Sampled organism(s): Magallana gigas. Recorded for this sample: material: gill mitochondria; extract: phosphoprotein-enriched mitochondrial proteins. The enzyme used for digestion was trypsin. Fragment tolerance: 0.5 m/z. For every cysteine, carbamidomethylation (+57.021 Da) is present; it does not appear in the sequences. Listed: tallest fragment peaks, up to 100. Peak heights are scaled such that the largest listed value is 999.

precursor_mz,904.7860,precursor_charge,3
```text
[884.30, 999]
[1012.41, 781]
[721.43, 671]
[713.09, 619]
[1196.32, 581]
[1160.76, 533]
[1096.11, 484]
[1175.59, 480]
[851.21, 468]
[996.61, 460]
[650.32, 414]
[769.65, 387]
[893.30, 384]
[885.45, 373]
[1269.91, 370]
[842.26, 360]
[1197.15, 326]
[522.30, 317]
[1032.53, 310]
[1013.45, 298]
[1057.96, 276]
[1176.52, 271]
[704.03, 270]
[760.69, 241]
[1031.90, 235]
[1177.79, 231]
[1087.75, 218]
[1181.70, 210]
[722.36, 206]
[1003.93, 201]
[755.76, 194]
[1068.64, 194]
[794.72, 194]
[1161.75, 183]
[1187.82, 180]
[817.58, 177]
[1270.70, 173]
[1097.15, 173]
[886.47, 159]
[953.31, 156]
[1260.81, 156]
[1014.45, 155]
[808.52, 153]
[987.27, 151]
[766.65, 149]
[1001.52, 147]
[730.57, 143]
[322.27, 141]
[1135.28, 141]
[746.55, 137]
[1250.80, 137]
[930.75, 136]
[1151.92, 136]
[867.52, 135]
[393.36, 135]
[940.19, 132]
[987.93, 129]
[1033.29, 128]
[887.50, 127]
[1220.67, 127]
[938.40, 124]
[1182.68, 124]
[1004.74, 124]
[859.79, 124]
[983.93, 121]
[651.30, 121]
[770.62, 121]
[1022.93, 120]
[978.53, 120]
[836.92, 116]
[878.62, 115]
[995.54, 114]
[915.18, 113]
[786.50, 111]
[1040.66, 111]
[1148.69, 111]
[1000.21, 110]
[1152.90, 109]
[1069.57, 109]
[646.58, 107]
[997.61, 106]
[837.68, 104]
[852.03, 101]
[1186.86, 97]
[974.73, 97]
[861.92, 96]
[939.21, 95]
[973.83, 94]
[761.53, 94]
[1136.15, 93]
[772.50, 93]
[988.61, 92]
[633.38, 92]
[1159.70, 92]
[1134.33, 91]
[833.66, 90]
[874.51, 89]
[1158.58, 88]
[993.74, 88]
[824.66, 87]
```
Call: IGTTAGGHLPYIQDLYQYAQEAFR - 99%
Modified residues: none
Elemental formula: C124H182N32O37
Precursor error: +0.7 ppm
Intensity explained: 50%
Observed mass: 2711.336 Da
Residues the ladder does not order: I1-A5, G6-L9, P10-Y11, Q13-D14
Fragment ions:
* 322.27 = y2+
* 393.36 = y3+
* 522.30 = y4+
* 650.32 = y5+
* 651.30 = y5+ isotope
* 713.09 = b14++
* 721.43 = y6+
* 722.36 = y6+ isotope
* 766.65 = y12++
* 769.65 = b15++
* 808.52 = b9+
* 851.21 = b16++
* 884.30 = y7+
* 885.45 = y7+ isotope
* 915.18 = b17++
* 996.61 = b18++
* 1012.41 = y8+
* 1013.45 = y8+ isotope
* 1068.64 = b11+
* 1069.57 = b11+ isotope
* 1096.11 = b20++
* 1135.28 = y19++
* 1158.58 = y9-NH3+
* 1160.76 = b21++
* 1175.59 = y9+
* 1176.52 = y9+ isotope
* 1181.70 = b12+
* 1182.68 = b12+ isotope
* 1196.32 = b22++
* 1269.91 = b23++